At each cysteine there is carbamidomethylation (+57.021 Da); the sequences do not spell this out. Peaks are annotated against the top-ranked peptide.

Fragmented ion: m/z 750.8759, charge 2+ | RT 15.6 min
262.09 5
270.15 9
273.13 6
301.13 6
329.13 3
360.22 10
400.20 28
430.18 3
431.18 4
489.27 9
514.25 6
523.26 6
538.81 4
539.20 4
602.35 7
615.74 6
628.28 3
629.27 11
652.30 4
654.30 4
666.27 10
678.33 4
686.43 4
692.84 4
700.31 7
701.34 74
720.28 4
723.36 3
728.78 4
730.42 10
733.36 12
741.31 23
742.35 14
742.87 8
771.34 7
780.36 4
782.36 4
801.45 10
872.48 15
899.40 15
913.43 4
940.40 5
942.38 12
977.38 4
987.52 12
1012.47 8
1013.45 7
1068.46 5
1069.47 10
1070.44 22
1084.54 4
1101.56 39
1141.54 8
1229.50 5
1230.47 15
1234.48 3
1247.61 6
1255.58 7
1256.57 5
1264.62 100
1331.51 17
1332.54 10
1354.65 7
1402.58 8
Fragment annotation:
* 1264.62 = y11
* 701.34 = y12 2+
* 1101.56 = y10
* 400.20 = b3
* 899.40 = b8
* 872.48 = y8
* 742.35 = precursor-NH3 2+
* 987.52 = y9
* 629.27 = b5
* 360.22 = y3
* 730.42 = y6
* 801.45 = y7
* 489.27 = y4
* 1012.47 = b9
* 1141.54 = b10
* 1255.58 = b11
* 602.35 = y5
* 1354.65 = b12
* 771.34 = b7
* 700.31 = b6
* 273.13 = int. HY-CO
* 301.13 = int. HY
* 514.25 = b4
* 1247.61 = y11-NH3
* 692.84 = y12-NH3 2+
* 1084.54 = y10-NH3
Assignment: VHYNDAAQLENVK [0.99]
Formula: C65H101N19O22
Precursor error: +0.3 ppm
Intensity explained: 62%
Cleavages seen: 12 of 12
Protein's organism: Myxococcus xanthus
Order taken from the database: none

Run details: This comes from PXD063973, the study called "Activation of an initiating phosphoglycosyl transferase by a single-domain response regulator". This one is from Myxococcus xanthus DK 1622. The sample: strain: DK1622 background; material: cells. Protease used: trypsin. Recorded with HCD fragmentation (instrument: Orbitrap Exploris 480).